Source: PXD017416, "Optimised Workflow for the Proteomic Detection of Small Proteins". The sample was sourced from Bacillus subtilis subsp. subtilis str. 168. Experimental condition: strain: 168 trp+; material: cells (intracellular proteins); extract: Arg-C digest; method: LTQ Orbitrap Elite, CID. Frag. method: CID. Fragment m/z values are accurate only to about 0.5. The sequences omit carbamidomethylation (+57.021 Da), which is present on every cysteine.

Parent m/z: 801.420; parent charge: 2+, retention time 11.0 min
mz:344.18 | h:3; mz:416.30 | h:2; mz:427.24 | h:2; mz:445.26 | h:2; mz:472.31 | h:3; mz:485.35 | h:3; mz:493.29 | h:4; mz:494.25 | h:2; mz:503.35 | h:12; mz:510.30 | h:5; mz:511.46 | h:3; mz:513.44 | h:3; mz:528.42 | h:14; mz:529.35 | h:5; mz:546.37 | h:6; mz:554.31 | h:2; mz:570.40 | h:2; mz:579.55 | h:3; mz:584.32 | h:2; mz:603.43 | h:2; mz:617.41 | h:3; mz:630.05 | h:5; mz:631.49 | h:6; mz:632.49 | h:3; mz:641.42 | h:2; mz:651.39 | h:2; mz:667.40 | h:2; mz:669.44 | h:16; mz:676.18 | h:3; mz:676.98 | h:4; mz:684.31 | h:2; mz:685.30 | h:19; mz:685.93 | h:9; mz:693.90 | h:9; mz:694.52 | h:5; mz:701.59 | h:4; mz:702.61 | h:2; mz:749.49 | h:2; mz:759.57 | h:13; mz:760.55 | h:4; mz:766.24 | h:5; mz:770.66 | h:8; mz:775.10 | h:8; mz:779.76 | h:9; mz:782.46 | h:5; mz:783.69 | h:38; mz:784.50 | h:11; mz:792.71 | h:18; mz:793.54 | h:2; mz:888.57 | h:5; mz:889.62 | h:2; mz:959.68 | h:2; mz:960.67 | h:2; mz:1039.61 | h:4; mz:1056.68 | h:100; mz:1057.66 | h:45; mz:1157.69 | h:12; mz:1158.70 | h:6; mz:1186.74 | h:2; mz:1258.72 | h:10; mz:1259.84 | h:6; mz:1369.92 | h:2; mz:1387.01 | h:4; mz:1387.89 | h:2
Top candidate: SQQTTPAEQKSLQR (confidence 99%)
Monoisotopic mass: 1600.8169 Da; Explained intensity: 59%; Backbone bonds with an ion: 10 of 13; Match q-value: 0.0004; Source protein: Uncharacterized protein YxjG (yxjG, P42318); Neutral mass: 1600.825 Da; Residues whose order the peaks leave open: S1-Q2, L12-R14
Fragment ions: y3 416.30, y4 503.35, y5 631.49, y6 759.57, y7 888.57, y8 959.68, y9 1056.68, y10 1157.69, y10 2+ 579.55, y11 1258.72, y11 2+ 630.05, y12 2+ 693.90, b3 344.18, b4 445.26, b5 546.37, b11 1186.74, y4-H2O 485.35, y9-NH3 1039.61, b4-H2O 427.24, b5-H2O 528.42, precursor-H2O 2+ 792.71, y5 13C 632.49, y6 13C 760.55, y7 13C 889.62, y8 13C 960.67, y9 13C 1057.66, y11 13C 1259.84